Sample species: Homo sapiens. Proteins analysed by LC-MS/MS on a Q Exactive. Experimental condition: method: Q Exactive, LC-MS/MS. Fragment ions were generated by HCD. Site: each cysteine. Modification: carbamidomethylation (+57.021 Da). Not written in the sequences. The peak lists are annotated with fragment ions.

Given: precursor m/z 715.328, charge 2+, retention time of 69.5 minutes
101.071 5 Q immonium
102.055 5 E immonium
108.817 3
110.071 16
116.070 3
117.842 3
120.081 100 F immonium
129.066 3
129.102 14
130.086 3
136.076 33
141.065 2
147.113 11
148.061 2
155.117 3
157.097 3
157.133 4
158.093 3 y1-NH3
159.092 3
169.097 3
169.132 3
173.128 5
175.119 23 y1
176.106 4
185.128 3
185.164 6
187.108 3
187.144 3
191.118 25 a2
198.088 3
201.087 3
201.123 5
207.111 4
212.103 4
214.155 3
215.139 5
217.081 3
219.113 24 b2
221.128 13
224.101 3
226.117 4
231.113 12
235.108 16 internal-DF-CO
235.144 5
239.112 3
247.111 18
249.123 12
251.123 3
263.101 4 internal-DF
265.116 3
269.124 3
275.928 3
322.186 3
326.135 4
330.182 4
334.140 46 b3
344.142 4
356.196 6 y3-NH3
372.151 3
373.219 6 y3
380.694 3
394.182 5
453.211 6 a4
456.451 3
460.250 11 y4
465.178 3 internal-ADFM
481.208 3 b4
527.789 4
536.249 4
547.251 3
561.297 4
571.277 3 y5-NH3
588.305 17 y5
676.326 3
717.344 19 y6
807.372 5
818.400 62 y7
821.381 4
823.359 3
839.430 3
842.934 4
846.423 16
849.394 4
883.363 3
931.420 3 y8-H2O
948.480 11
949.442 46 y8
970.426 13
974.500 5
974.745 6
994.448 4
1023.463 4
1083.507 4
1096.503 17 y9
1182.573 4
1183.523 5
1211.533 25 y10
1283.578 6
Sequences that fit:
  FADFMTEQSPTR | 99%
Monoisotopic mass: 1428.6344 Da | Bonds covered: 9 of 11 | Source protein: Beta-glucuronidase (GUSB, P08236) | Species: Homo sapiens | Observed mass: 1428.641 Da | Residues whose order the peaks leave open: F1-A2, P10-T11